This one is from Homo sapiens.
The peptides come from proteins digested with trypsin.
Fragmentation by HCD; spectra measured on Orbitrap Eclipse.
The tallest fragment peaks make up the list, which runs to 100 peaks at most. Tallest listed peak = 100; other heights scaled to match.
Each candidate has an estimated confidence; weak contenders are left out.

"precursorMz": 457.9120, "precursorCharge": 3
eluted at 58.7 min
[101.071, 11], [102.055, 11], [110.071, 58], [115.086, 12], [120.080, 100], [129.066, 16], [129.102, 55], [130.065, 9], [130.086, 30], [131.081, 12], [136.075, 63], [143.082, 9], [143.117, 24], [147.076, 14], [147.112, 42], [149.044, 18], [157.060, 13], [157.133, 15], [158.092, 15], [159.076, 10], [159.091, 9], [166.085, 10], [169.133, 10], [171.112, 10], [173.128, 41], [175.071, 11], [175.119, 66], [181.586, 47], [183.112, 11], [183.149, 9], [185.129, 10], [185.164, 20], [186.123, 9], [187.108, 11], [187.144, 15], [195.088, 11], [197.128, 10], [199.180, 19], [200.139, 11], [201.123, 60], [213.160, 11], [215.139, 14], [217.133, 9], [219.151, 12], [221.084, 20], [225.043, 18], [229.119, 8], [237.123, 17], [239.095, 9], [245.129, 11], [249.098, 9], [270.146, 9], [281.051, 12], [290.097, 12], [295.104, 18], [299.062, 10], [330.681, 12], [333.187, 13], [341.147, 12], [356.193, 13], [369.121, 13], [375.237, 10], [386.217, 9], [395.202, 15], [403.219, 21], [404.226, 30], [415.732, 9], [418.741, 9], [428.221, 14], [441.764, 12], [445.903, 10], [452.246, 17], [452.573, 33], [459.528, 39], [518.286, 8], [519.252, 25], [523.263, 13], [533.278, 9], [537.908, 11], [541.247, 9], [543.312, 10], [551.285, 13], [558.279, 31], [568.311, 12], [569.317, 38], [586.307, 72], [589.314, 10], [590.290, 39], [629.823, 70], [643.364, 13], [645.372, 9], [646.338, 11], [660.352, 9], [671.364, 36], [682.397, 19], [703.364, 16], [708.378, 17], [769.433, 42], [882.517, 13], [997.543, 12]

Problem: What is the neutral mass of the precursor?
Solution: 1370.714 Da, found by subtracting 1.00728 from the m/z and multiplying the difference by 3.

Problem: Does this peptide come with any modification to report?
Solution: Nope.

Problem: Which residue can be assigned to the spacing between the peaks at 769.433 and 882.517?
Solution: Taking the difference yields 113.084, in agreement with leucine or isoleucine (L/I), residue mass 113.084.

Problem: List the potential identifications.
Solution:
#1 ISSSDLSLGHVTR: confident

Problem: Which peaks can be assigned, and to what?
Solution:
imm H: 110.071
y1-NH3: 158.092
a2: 173.128
y1: 175.119
b2-H2O: 183.112
b2: 201.123
b3-H2O: 270.146
int(SSD): 290.097
y6-NH3++: 333.187
y3: 375.237
int(SLGH): 395.202
y8++: 441.764
y5: 569.317
y11++: 586.307
y12++: 629.823
y6: 682.397
y7: 769.433
y8: 882.517
y9: 997.543

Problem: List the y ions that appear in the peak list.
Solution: y1, y3, y5, y6, y7, y8, y9, y11 and y12.

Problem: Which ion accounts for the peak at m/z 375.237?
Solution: Ion y3 is the peak at m/z 375.237: the last 3 residues (VTR), charge 1+.